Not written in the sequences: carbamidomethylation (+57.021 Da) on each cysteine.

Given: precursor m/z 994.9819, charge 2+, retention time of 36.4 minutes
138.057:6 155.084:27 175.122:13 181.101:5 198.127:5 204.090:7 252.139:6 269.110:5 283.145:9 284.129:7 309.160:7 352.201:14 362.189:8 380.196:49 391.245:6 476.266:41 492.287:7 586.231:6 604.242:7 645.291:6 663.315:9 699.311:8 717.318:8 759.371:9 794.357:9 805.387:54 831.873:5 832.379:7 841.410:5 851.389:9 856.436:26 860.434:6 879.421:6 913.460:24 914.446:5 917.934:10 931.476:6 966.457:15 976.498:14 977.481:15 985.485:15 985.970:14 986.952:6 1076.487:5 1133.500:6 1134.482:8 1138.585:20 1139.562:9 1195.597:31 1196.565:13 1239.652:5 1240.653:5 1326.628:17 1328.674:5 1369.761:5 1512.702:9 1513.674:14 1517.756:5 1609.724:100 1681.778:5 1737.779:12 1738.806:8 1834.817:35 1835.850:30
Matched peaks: 175.122 [y1], 476.266 [y4], 759.371 [y7], 856.436 [y8], 913.460 [y9], 1138.585 [y11], 1195.597 [y12], 1326.628 [y13], 1512.702 [y15], 1609.724 [y16], 805.387 [y16 2+], 1737.779 [y18], 917.934 [y19 2+], 966.457 [y20 2+], 155.084 [b2], 252.139 [b3], 309.160 [b4], 380.196 [b5], 663.315 [b8], 794.357 [b9], 851.389 [b10], 1076.487 [b12], 1133.500 [b13], 1513.674 [b17], 831.873 [y17-H2O 2+], 832.379 [y17-NH3 2+], 362.189 [b5-H2O], 645.291 [b8-H2O], 352.201 [a5], 985.970 [prec-H2O 2+], 283.145 [internal GPQ], 284.129 [internal PGE]
ID: GPPGAPGEMGPQGPPGEPGFR
Confidence in the match: 99%
Modified residues: none
Mass error: +14.2 ppm
Share of listed intensity explained: 68%
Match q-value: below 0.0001
Protein's organism: Homo sapiens
Order not fixed by the main ion series: G7-E8, P11-Q12, P15-E17, P18-F20

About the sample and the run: The specimen is from Homo sapiens. Experimental condition: strain: HK-2; material: cells. enzyme=trypsin. Peptides were fragmented with HCD and the spectra were recorded on Q Exactive.